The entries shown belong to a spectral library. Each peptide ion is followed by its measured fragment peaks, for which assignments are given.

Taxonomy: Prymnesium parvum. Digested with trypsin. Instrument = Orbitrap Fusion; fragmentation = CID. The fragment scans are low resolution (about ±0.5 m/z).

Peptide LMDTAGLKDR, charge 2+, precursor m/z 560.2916
169.15 35
175.12 24 y1
216.14 6
217.17 40 a2
218.33 3
234.31 5
245.15 21 b2
273.28 4
275.07 3
288.07 5
289.82 4
290.15 19 y2
302.62 4
330.21 8
345.01 4
348.29 3
354.29 3
360.16 35 b3
361.10 4 b3 isotope
371.82 3
380.72 35 y7^2+
381.25 7
383.28 3
390.25 3
401.13 9 y3-NH3
418.19 18 y3
418.54 6
419.21 11
429.27 5
429.61 4
430.12 6
433.17 4
438.23 56 y8^2+
438.80 26
452.28 2
459.25 9
461.20 8 b4
486.44 3
487.16 4
488.32 4
494.80 7
496.29 10
503.69 38 y9^2+
504.22 12
504.67 4
505.25 4
511.74 3
514.17 12 b5-H2O
515.04 4 b5-H2O isotope
520.32 3
524.72 3
525.37 2
529.35 2
531.28 13 y4
531.82 3
532.28 21 b5
538.77 6
542.23 3
542.56 5
543.01 9
543.40 3
551.19 70 precursor-H2O^2+
551.79 55
552.74 2
553.08 3
571.17 7
588.33 88 y5
589.07 17
589.48 14
590.36 4
628.39 7
629.45 3
642.43 3
657.34 3
659.44 29 y6
660.32 10 y6 isotope
660.97 4
674.39 3 a7
684.26 6 b7-H2O
702.31 11 b7
756.19 7
757.32 7
760.53 44 y7
761.41 5 y7 isotope
761.73 6
857.82 5
858.50 7
875.50 100 y8
876.50 43 y8 isotope
927.43 3 b9-H2O
928.42 5 b9-NH3
945.50 44 b9
946.07 3
946.44 20
947.02 4
955.38 3
963.25 3
973.64 3
1006.53 3 y9
1007.63 4
How sure: very strong, 99%